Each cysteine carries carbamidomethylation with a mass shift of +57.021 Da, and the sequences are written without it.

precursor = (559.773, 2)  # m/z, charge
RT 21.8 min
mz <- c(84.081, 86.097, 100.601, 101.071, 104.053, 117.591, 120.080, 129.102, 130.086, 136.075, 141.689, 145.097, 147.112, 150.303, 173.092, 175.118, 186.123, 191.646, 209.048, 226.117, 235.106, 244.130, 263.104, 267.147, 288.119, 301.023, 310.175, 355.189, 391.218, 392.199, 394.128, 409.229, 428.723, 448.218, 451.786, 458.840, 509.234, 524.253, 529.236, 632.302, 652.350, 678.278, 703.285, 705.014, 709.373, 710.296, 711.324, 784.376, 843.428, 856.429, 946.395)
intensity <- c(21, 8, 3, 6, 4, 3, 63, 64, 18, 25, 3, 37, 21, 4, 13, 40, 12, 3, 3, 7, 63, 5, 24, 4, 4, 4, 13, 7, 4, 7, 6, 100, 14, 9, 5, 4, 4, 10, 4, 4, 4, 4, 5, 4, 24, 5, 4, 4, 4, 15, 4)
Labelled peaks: 175.118: y1 +R, 409.229: y3 +PH, 524.253: y4 +D, 652.350: y5 +K, 709.373: y6 +G, 355.189: y6(2+), 428.723: y7(2+) +F, 263.104: b2 +DF, 391.218: y3-18, 392.199: y3-17, 235.106: a2, 186.123: GK internal, 244.130: KD internal, 448.218: FGKD internal, 84.081: immonium K-17, 120.080: immonium F
Candidate peptides:
#1 DFFGKDPHR (near certain)
Calculated monoisotopic mass: 1117.5305 Da
Bond coverage: 6 of 8
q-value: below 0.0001

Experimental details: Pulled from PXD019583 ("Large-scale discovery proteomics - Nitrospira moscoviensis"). The sample under study is from Nitrospira moscoviensis. Conditions of this sample: run type: fraction series; strain: M-1; genome: NZ_CP011801.1; material: cells; medium: NOB mineral salts medium with nitrite; setting: membrane bioreactor, steady state; extract: soluble protein fraction, high pH reversed-phase fractionated; fraction: high pH fraction 8. Digest: trypsin. Note that the instrument was Q Exactive.